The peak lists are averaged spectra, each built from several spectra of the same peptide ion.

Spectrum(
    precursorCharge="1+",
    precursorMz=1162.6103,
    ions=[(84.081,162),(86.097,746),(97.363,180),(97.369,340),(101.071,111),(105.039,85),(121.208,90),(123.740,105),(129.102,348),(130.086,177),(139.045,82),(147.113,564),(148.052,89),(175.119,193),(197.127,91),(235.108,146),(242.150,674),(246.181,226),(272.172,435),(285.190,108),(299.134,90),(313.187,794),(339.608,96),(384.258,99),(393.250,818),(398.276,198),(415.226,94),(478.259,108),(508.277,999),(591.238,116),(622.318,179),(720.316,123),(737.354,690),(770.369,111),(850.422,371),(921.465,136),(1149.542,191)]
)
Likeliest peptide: AGIALNDN(+0.98)FVK
Confidence: probable
Other candidates: AGIALN(+0.98)DNFVK (outside chance)
Too few site-determining ions to place the modification firmly.
Molecular formula: C52H83N13O17; Theoretical neutral mass: 1161.6030 Da; Protein's organism: Escherichia coli; Order taken from the database: A1-I3, L5-D7
Explained peaks (best match):
m/z 147.113: y1
m/z 246.181: y2
m/z 393.250: y3
m/z 508.277: y4
m/z 850.422: y7
m/z 921.465: y8
m/z 242.150: b3
m/z 313.187: b4
m/z 770.369: b8
m/z 129.102: y1-H2O
m/z 720.316: y6-NH3
m/z 101.071: a2
m/z 285.190: a4
m/z 84.081: K-NH3 immonium
m/z 86.097: L/I immonium

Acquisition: Sample source (organism): Escherichia coli. Fragmented by HCD.